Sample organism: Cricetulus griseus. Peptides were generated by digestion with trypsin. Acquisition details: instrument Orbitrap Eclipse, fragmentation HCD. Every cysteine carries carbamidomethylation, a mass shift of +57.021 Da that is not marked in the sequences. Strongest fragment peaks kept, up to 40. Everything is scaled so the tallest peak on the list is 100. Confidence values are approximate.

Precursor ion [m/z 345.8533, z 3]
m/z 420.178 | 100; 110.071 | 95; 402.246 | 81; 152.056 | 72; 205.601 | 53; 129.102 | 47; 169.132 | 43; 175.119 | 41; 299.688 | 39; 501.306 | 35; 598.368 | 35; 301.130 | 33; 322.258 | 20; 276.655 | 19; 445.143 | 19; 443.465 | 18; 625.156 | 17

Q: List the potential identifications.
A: HYHPVVQR
Posterior probability: 0.99

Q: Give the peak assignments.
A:
420.178: b3-H2O
110.071: imm. H
402.246: y3
175.119: y1
299.688: y5^2
598.368: y5
301.130: b2